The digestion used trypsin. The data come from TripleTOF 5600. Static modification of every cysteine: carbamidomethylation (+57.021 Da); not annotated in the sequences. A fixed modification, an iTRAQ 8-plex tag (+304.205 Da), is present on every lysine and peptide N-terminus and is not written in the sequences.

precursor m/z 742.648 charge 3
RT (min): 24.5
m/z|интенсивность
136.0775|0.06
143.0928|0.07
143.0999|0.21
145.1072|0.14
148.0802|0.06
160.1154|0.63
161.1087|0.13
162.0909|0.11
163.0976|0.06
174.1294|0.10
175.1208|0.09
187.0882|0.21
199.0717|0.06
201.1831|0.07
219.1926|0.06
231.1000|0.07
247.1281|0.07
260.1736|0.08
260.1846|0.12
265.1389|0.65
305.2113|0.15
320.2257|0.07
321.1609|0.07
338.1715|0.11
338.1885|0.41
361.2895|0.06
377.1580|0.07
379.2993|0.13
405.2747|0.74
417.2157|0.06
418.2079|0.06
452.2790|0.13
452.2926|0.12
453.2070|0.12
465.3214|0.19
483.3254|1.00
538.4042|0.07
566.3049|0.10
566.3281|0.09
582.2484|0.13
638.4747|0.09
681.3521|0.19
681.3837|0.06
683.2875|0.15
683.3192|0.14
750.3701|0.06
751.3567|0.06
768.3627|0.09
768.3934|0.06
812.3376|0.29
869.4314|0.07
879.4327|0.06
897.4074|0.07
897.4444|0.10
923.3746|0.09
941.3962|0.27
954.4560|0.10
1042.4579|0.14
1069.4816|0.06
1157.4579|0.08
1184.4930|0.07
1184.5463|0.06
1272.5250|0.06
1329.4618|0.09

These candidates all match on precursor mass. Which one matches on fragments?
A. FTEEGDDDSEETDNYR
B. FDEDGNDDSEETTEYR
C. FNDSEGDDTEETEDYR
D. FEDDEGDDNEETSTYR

FNDSEGDDTEETEDYR, candidate C.

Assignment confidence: 99%
Interpreted peaks: {"136.0775": "Y immonium", "175.1208": "y1", "305.2113": "whole tag", "321.1609": "y2-NH3", "338.1885": "y2", "452.2790": "b1", "453.2070": "y3", "566.3281": "b2", "582.2484": "y4", "681.3521": "b3", "683.2875": "y5", "750.3701": "b4-H2O", "751.3567": "b4-NH3", "768.3934": "b4", "812.3376": "y6", "923.3746": "y7-H2O", "941.3962": "y7", "954.4560": "b6", "1069.4816": "b7", "1157.4579": "y9", "1184.4930": "b8"}